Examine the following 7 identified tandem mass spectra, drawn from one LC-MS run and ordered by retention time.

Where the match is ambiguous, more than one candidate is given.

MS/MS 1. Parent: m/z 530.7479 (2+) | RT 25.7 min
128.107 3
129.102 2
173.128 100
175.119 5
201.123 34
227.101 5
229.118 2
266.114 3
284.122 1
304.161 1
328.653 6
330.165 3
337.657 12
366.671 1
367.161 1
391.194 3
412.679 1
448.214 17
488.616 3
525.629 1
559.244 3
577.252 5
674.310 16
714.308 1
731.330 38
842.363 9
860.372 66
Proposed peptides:
* TVEGPEGSER, very high
Fragment matches: 175.119 y1; 304.161 y2; 391.194 y3; 448.214 y4; 577.252 y5; 674.310 y6; 337.657 y6²⁺; 731.330 y7; 860.372 y8; 201.123 b2; 330.165 b3; 559.244 y5-H2O; 328.653 y6-H2O²⁺; 714.308 y7-NH3; 842.363 y8-H2O; 173.128 a2; 227.101 internal PE; 229.118 internal VE; 266.114 internal EGP-H2O; 284.122 internal EGP

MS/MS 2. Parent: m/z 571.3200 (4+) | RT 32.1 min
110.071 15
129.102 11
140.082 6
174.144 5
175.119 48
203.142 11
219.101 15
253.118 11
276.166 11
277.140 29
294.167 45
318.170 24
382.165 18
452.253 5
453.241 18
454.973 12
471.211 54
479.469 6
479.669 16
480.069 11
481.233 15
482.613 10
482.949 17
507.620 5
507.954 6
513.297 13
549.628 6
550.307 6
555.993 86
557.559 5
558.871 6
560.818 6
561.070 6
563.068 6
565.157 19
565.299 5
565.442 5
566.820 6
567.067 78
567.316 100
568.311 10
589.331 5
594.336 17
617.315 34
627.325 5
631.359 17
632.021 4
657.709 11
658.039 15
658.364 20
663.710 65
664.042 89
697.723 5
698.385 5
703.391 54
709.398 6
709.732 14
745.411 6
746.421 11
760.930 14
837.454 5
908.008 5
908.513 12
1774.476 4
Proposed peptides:
* HRPPEKPPRPPRPLHLSDR, high
Fragment matches: 175.119 y1; 627.325 y5; 837.454 y7; 594.336 y10²⁺; 513.297 y13³⁺; 555.993 y14³⁺; 631.359 y16³⁺; 663.710 y17³⁺; 294.167 b2; 617.315 b5; 745.411 b6; 482.613 b12³⁺; 703.391 b18³⁺; 760.930 y13-NH3²⁺; 277.140 b2-NH3; 566.820 parent-H2O⁴⁺; 567.067 parent-NH3⁴⁺; 452.253 internal PPEK; 110.071 H immonium; 482.949 b12³⁺ M+1; 567.316 parent-NH3⁴⁺ M+1; 664.042 y17³⁺ M+1

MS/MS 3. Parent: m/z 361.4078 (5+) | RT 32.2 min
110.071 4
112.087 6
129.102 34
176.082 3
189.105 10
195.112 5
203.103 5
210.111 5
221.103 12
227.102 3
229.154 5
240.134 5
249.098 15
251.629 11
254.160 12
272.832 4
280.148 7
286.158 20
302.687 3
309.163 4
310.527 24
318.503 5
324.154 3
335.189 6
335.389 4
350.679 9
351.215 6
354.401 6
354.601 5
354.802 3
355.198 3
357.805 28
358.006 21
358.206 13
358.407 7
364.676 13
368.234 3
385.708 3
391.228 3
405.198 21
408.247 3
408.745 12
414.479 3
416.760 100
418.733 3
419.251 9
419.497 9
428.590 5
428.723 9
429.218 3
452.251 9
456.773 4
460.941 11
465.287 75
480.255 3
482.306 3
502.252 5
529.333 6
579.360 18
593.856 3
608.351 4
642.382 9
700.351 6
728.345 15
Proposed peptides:
* EHRPPEKPPRPPRPL, very high
Fragment matches: 229.154 y2; 482.306 y4; 579.360 y5; 368.234 y6²⁺; 416.760 y7²⁺; 465.287 y8²⁺; 310.527 y8³⁺; 529.333 y9²⁺; 593.856 y10²⁺; 642.382 y11²⁺; 428.590 y11³⁺; 460.941 y12³⁺; 309.163 b5²⁺; 408.247 y7-NH3²⁺; 456.773 y8-NH3²⁺; 249.098 b2-H2O; 405.198 b3-H2O; 203.103 b3-H2O²⁺; 502.252 b4-H2O; 251.629 b4-H2O²⁺; 728.345 b6-H2O; 364.676 b6-H2O²⁺; 428.723 b7-H2O²⁺; 429.218 b7-NH3²⁺; 357.805 parent-H2O⁵⁺; 358.006 parent-NH3⁵⁺; 195.112 internal PP; 227.102 internal PE; 254.160 internal RP; 324.154 internal PPE; 351.215 internal RPP; 355.198 internal PEK; 452.251 internal PPEK; 480.255 internal RPPE; 110.071 H immonium; 112.087 R-NH3 immonium; 358.206 parent-NH3⁵⁺ M+1; 358.407 parent-NH3⁵⁺ M+2

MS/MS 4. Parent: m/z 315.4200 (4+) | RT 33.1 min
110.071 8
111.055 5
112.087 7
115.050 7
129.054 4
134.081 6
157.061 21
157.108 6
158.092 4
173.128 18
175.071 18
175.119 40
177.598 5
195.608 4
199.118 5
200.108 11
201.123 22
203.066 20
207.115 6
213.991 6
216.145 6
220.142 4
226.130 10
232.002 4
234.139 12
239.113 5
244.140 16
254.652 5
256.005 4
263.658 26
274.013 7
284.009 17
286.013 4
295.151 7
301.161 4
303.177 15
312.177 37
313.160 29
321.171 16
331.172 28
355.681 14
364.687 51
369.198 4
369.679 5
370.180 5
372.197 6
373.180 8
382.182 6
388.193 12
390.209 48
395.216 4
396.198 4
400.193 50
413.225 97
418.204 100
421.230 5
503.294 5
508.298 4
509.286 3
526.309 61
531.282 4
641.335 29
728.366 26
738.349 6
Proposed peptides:
* RSSSLSDLTHR, high
Fragment matches: 175.119 y1; 312.177 y2; 413.225 y3; 207.115 y3²⁺; 526.309 y4; 263.658 y4²⁺; 641.335 y5; 321.171 y5²⁺; 728.366 y6; 364.687 y6²⁺; 421.230 y7²⁺; 244.140 b2; 331.172 b3; 418.204 b4; 531.282 b5; 157.108 y1-H2O; 158.092 y1-NH3; 295.151 y2-NH3; 395.216 y3-H2O; 396.198 y3-NH3; 508.298 y4-H2O; 509.286 y4-NH3; 254.652 y4-H2O²⁺; 355.681 y6-H2O²⁺; 226.130 b2-H2O; 313.160 b3-H2O; 400.193 b4-H2O; 216.145 a2; 303.177 a3; 390.209 a4; 503.294 a5; 157.061 internal SS-H2O; 173.128 internal SL-CO; 175.071 internal SS; 201.123 internal SL; 203.066 internal SD; 239.113 internal TH; 110.071 H immonium; 112.087 R-NH3 immonium

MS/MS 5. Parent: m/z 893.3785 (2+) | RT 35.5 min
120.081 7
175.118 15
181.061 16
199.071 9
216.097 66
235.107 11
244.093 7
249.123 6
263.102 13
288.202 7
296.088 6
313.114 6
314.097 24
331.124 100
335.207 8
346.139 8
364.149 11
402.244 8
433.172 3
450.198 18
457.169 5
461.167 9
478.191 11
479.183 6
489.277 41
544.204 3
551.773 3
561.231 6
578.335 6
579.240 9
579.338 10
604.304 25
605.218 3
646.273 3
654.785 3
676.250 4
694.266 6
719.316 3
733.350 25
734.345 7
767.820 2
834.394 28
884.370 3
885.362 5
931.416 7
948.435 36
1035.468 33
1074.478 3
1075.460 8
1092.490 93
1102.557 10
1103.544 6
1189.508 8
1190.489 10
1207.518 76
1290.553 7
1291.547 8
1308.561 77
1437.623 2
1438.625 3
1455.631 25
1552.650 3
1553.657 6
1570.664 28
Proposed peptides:
* SQDFTDGSNTEDSNLR, very high
Fragment matches: 175.118 y1; 288.202 y2; 402.244 y3; 489.277 y4; 604.304 y5; 733.350 y6; 834.394 y7; 948.435 y8; 1035.468 y9; 1092.490 y10; 1207.518 y11; 1308.561 y12; 654.785 y12²⁺; 1455.631 y13; 1570.664 y14; 216.097 b2; 331.124 b3; 478.191 b4; 579.240 b5; 694.266 b6; 931.416 y8-NH3; 1074.478 y10-H2O; 1075.460 y10-NH3; 1189.508 y11-H2O; 1190.489 y11-NH3; 1290.553 y12-H2O; 1291.547 y12-NH3; 646.273 y12-NH3²⁺; 1437.623 y13-H2O; 719.316 y13-H2O²⁺; 1552.650 y14-H2O; 199.071 b2-NH3; 313.114 b3-H2O; 314.097 b3-NH3; 461.167 b4-NH3; 561.231 b5-H2O; 676.250 b6-H2O; 450.198 a4; 884.370 parent-H2O²⁺; 235.107 internal DF-CO; 244.093 internal QD; 249.123 internal FT; 263.102 internal DF; 346.139 internal DFT-H2O; 364.149 internal DFT; 120.081 F immonium; 1438.625 y13-H2O M+1

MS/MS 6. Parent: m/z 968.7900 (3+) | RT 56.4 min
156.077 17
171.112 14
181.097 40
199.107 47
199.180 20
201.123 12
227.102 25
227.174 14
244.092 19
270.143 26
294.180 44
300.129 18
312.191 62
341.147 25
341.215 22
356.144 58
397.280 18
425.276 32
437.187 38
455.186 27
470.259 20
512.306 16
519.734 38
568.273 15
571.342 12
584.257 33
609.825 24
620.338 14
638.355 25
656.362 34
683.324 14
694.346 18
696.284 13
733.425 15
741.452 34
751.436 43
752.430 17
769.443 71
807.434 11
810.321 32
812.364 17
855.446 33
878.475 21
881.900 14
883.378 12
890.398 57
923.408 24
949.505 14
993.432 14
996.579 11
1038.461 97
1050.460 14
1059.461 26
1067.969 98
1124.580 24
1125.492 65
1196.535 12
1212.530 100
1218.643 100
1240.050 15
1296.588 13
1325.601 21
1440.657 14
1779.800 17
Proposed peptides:
* PTILSSGLPEEPDQNLSSPEEVFHSGH as its M+1 isotope, high
Fragment matches: 156.077 y1; 300.129 y3; 437.187 y4; 584.257 y5; 683.324 y6; 812.364 y7; 1038.461 y9; 519.734 y9²⁺; 1125.492 y10; 1212.530 y11; 1325.601 y12; 1779.800 y16; 890.398 y16²⁺; 1067.969 y19²⁺; 1196.535 y22²⁺; 1240.050 y23²⁺; 1296.588 y24²⁺; 199.107 b2; 312.191 b3; 425.276 b4; 512.306 b5; 656.362 b7; 769.443 b8; 1124.580 b11; 1059.461 y19-NH3²⁺; 181.097 b2-H2O; 294.180 b3-H2O; 638.355 b7-H2O; 751.436 b8-H2O; 171.112 a2; 397.280 a4; 741.452 a8; 199.180 internal IL-CO; 201.123 internal LS; 227.102 internal PE; 227.174 internal IL; 244.092 internal DQ; 341.147 internal PDQ; 356.144 internal PEE; 455.186 internal PDQN; 568.273 internal PDQNL; 696.284 internal PEEPDQ

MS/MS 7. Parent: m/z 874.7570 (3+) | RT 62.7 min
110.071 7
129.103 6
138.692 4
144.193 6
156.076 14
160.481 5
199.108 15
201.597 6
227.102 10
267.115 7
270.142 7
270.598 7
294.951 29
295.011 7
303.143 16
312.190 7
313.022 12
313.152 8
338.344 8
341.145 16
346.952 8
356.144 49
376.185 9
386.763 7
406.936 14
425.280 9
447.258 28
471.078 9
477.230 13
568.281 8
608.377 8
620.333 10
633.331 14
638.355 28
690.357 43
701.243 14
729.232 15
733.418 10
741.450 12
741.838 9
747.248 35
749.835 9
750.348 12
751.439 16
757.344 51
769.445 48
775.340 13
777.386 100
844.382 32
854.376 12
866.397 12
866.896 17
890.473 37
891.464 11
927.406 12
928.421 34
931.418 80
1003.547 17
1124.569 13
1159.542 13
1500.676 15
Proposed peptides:
* PTILSSGLPEEPDQNLSSPEEVFH, high
Fragment matches: 156.076 y1; 303.143 y2; 757.344 y6; 844.382 y7; 931.418 y8; 749.835 y13²⁺; 927.406 y16²⁺; 199.108 b2; 312.190 b3; 425.280 b4; 769.445 b8; 1124.569 b11; 638.355 b7-H2O; 751.439 b8-H2O; 741.450 a8; 341.145 internal PDQ; 356.144 internal PEE; 376.185 internal EVF; 110.071 H immonium

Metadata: The specimen is from Homo sapiens. Dissociation method: HCD.